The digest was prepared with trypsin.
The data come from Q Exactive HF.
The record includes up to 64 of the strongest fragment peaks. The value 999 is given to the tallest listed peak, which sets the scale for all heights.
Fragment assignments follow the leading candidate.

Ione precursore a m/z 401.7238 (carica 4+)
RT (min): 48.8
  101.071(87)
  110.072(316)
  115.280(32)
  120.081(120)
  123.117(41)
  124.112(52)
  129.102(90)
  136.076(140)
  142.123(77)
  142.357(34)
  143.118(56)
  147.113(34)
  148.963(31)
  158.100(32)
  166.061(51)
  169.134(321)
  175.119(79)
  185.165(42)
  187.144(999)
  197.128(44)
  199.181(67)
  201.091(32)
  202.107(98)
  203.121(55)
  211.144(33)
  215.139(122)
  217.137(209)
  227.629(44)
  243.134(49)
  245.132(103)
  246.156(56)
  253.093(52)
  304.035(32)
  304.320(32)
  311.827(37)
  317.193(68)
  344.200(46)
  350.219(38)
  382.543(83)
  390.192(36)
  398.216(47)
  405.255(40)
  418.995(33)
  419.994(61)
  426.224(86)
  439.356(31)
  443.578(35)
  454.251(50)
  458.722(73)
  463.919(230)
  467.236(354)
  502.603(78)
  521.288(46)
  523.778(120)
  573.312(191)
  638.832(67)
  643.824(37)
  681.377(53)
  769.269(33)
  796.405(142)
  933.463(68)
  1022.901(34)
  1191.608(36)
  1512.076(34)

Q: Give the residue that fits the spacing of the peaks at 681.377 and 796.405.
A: Gap: 115.028 | Match: aspartate (D) | Residue mass: 115.027

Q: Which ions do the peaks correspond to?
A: 187.144 a2 | 467.236 y8^2+ | 110.072 H immonium | 463.919 y12^3+ | 217.137 internal LM-28 | 573.312 y10^2+ | 796.405 y7 | 215.139 b2 | 523.778 y9^2+ | 245.132 internal LM | 426.224 y11^3+ | 382.543 y10^3+ | 175.119 y1 | 458.722 y8-17^2+ | 317.193 y3 | 933.463 y8 | 638.832 y11^2+ | 246.156 y2 | 681.377 y6 | 253.093 internal HD | 454.251 y4 | 344.200 internal LMV | 197.128 b2-18 | 227.629 y4^2+ | 350.219 internal VIH | 311.827 y8^3+ | 390.192 y7-17^2+

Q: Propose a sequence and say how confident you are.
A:
1. TILMVIHDLNHAAR | 0.99

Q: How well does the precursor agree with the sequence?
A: Taking 401.7239 as the calculated m/z, the error equals -0.2 ppm.

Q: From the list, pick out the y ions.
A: y1, y2, y3, y4, y6, y7, y8, y9, y10, y11 and y12.